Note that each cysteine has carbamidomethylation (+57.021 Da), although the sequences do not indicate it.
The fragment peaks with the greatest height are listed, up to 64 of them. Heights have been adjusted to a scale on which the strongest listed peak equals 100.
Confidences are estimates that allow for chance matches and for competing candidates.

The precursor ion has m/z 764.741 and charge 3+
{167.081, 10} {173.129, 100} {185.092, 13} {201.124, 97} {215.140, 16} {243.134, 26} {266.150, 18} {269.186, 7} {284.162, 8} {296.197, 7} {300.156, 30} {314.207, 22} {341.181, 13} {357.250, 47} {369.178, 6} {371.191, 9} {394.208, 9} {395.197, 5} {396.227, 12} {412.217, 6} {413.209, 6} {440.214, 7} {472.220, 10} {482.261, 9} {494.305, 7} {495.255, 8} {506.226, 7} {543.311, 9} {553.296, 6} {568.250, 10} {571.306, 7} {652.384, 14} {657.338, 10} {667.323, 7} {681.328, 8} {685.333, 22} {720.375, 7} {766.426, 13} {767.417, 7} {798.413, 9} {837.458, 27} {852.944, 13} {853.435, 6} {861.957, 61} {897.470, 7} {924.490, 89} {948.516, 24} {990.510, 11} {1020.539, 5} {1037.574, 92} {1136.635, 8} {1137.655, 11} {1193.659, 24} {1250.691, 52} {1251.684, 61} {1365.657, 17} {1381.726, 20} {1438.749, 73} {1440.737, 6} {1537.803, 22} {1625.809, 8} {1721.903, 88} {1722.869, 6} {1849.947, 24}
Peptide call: SLLEGAPSVGMGGVISANGTHPLK, probability 99%
Theoretical neutral mass: 2291.1944 Da
Intensity explained: 78%
Backbone bonds with an ion: 17 of 23
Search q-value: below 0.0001
Neutral mass: 2291.201 Da
Peak identities:
167.081,internal-PS-H2O
173.129,a2
185.092,internal-PS
201.124,b2
215.140,internal-LE-CO
243.134,internal-LE
266.150,internal-PSV-H2O
284.162,internal-PSV
296.197,b3-H2O
300.156,internal-LEG
314.207,b3
341.181,internal-PSVG
357.250,y3
371.191,internal-LEGA
472.220,internal-PSVGM
482.261,b5-H2O
494.305,y4
543.311,a6
553.296,b6-H2O
571.306,b6
652.384,y6
766.426,y7
837.458,y8
852.944,y18-NH3^2
924.490,y9
1020.539,y10-NH3
1037.574,y10
1136.635,y11
1193.659,y12
1250.691,y13
1251.684,y13+i
1381.726,y14
1438.749,y15
1537.803,y16
1721.903,y18
1849.947,y20

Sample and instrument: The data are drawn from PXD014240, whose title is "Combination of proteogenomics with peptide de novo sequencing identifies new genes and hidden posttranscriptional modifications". The sample analysed here came from Sordaria macrospora. The sample: strain: R19027 (wild type); genotype: wild type; genome: PRJNA391581; material: mycelium; time: 7 days; medium: BMM liquid medium; method: trypsin digestion, pH 8. The peptides result from digestion with trypsin.